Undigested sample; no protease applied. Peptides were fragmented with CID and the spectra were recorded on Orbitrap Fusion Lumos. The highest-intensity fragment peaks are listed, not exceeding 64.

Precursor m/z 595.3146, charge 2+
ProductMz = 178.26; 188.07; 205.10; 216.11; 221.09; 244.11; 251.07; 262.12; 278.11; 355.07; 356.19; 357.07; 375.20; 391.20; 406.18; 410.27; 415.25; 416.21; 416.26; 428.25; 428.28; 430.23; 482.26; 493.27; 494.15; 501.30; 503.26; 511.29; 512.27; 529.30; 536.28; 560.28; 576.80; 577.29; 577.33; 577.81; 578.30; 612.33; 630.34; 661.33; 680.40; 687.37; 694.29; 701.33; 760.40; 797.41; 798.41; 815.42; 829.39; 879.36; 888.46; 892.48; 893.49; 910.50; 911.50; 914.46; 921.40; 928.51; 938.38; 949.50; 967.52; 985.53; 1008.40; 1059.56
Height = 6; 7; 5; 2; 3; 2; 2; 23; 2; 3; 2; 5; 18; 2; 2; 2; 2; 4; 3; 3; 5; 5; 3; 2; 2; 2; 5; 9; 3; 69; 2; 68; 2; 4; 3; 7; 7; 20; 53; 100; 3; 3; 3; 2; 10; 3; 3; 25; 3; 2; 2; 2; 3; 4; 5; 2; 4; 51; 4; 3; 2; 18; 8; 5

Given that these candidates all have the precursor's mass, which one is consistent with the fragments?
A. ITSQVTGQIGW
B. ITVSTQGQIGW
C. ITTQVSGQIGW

ITSQVTGQIGW, labeled A.

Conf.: 99%
Interpreted peaks: 661.33: y6; 529.30: b5; 560.28: y5; 630.34: b6; 928.51: b9; 815.42: b8; 262.12: y2; 612.33: b6-H2O; 985.53: b10; 375.20: y3; 760.40: y7; 511.29: b5-H2O; 205.10: y1; 503.26: y4; 430.23: b4; 910.50: b9-H2O; 416.21: int TSQV; 512.27: b5-NH3; 687.37: b7; 797.41: b8-H2O; 244.11: y2-H2O; 501.30: a5; 888.46: y8; 967.52: b10-H2O; 356.19: int GQIG